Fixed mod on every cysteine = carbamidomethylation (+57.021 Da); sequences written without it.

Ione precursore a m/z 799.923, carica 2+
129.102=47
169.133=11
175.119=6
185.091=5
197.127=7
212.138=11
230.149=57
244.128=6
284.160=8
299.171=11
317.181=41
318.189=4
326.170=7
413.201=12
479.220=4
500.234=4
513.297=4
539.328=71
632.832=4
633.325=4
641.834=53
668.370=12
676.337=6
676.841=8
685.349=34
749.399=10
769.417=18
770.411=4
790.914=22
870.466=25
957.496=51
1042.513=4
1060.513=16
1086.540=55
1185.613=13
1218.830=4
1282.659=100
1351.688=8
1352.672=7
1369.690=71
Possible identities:
* TKSPVESTTEPPAVR [99%]
Mods: none
Elemental formula: C68H115N19O25
Bonds covered: 11 of 14
Peaks accounted for: 175.119 y1 | 539.328 y5 | 668.370 y6 | 769.417 y7 | 870.466 y8 | 957.496 y9 | 1086.540 y10 | 1185.613 y11 | 1282.659 y12 | 641.834 y12 2+ | 1369.690 y13 | 685.349 y13 2+ | 749.399 y14 2+ | 230.149 b2 | 317.181 b3 | 513.297 b5 | 1060.513 b10 | 632.832 y12-H2O 2+ | 633.325 y12-NH3 2+ | 1351.688 y13-H2O | 1352.672 y13-NH3 | 676.841 y13-NH3 2+ | 212.138 b2-H2O | 299.171 b3-H2O | 790.914 prec-H2O 2+ | 169.133 int(PV-CO) | 185.091 int(SP) | 197.127 int(PV) | 284.160 int(SPV) | 326.170 int(PVE) | 413.201 int(SPVE)

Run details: The biological material was derived from Homo sapiens. These are HCD spectra.